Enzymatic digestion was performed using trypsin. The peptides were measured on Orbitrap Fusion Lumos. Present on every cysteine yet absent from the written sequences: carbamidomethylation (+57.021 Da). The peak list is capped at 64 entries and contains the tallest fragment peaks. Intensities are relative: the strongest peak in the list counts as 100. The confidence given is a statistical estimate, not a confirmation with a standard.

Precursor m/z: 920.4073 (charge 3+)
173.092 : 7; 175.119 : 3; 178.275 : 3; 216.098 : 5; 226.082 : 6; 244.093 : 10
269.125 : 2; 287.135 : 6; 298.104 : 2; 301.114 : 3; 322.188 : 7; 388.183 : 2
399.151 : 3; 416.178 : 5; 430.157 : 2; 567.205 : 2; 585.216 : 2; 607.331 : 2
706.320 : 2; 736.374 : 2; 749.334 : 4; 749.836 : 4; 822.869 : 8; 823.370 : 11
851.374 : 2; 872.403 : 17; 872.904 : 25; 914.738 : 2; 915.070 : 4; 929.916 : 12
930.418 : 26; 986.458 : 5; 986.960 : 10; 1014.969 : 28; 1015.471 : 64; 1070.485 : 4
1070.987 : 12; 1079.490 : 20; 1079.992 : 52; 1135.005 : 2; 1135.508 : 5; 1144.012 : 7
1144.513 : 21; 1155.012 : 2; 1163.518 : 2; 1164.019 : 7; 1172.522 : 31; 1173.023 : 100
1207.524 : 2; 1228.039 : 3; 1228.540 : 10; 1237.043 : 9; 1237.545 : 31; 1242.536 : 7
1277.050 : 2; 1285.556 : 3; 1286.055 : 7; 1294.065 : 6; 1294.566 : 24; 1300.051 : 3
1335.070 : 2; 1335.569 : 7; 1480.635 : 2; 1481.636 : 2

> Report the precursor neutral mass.
2758.200 Da, from (m/z − 1.00728) × 3.

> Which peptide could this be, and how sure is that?
TANEGEEGLDVFSWTEEEEREFR (secure)

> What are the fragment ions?
1015.471  y16++ 13C
1172.522  y19++
1014.969  y16++
930.418  y14++ 13C
872.904  y13++ 13C
1079.490  y17++
872.403  y13++
929.916  y14++
1070.987  y17-NH3++
823.370  y12++ 13C
986.960  y15++ 13C
1228.540  y20-NH3++
1237.043  y20++
822.869  y12++
1286.055  y21-NH3++ 13C
322.188  y2
1164.019  y19-NH3++
1144.012  y18++
173.092  b2
287.135  b3
1294.065  y21++
986.458  y15++
1135.508  y18-NH3++
416.178  b4
749.836  y11++ 13C
915.070  p-NH3+++ 13C
1070.485  y17-H2O++
749.334  y11++
1228.039  y20-H2O++
175.119  y1
301.114  int NEG
1285.556  y21-NH3++
399.151  b4-NH3
388.183  a4
914.738  p-NH3+++
430.157  int NEGE
1163.518  y19-H2O++
1135.005  y18-H2O++
736.374  y5
607.331  y4
585.216  b6-NH3
1207.524  y9-NH3
1481.636  y11-NH3 13C
269.125  b3-H2O
1480.635  y11-NH3

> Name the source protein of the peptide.
DNA replication licensing factor MCM2 (MCM2, P29469), residues 463 to 485.